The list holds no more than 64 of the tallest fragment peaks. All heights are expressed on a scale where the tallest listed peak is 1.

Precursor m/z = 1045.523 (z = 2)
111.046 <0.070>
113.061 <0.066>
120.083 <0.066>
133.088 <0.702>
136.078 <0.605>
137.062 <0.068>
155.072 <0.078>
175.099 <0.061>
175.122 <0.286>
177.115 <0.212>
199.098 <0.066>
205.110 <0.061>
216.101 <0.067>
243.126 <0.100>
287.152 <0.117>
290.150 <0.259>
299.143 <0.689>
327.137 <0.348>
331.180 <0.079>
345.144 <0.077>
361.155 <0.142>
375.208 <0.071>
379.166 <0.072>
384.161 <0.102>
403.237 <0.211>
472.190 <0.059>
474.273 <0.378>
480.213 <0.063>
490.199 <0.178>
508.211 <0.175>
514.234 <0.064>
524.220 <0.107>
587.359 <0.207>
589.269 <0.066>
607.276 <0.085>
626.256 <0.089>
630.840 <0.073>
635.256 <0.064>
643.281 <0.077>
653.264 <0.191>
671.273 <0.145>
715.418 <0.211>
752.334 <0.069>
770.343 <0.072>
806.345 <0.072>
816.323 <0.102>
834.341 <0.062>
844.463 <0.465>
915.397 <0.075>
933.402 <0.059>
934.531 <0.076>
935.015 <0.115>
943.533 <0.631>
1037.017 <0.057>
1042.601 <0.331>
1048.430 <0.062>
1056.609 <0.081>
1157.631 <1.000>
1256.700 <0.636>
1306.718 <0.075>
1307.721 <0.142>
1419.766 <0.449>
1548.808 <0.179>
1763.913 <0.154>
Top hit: YYGGTEYVDVVEQLAIDR
Probability: 99%
Molecular formula: C94H140N22O32
Calculated mass: 2089.0004 Da
Share of listed intensity explained: 70%
Bond coverage: 15 of 17
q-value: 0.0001
Stretches of unproven order: G4-T5
Interpreted peaks:
136.078,Imm-Y
175.122,y1
216.101,internal GGT
290.150,y2
299.143,a2
327.137,b2
345.144,internal GGTE
379.166,internal YGGT
384.161,b3
403.237,y3
474.273,y4
524.220,b5-H2O
587.359,y5
643.281,a6
653.264,b6-H2O
671.273,b6
715.418,y6
806.345,a7
816.323,b7-H2O
834.341,b7
844.463,y7
915.397,b8-H2O
943.533,y8
1037.017,parent-NH3^2
1042.601,y9
1048.430,b9
1157.631,y10
1256.700,y11
1419.766,y12
1548.808,y13
1763.913,y16

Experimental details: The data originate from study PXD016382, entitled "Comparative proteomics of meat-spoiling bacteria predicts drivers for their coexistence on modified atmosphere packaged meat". Recorded for this sample: material: bacterial cells; medium: meat simulation medium; time: exponential growth phase. Protein digestion was performed with trypsin. The fragmentation method was HCD, and the measurements were made on Q Exactive HF-X.